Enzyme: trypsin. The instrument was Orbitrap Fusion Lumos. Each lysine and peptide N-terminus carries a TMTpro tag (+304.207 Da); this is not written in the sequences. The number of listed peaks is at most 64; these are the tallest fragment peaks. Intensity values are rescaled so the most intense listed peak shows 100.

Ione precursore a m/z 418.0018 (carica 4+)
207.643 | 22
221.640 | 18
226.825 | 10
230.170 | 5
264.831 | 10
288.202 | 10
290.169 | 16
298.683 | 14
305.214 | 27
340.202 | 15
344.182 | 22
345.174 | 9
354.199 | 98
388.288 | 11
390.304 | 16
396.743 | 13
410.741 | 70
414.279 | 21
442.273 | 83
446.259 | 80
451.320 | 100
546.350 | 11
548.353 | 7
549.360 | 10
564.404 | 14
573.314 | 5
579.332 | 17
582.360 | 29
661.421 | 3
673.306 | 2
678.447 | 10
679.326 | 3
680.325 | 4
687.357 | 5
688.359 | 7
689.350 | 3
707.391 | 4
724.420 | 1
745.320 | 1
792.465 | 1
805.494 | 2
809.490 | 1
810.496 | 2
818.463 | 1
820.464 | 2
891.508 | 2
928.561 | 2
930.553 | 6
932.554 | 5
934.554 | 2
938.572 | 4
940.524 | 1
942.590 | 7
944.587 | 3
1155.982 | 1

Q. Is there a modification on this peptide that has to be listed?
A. No, nothing to report.

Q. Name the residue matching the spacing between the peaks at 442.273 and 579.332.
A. gap=137.059; residue=histidine (H); residue mass=137.059

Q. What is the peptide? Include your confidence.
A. HHQLAPVMK - 99%

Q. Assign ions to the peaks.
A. 451.320 y1; 582.360 y2; 442.273 b1; 221.640 b1^2; 579.332 b2; 290.169 b2^2; 707.391 b3; 354.199 b3^2; 410.741 b4^2; 891.508 b5; 446.259 b5^2; 414.279 a1; 305.214 cleaved tag

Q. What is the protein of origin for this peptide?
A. Universal stress protein (Bd3193, Q6MIG5), residues 71 to 79.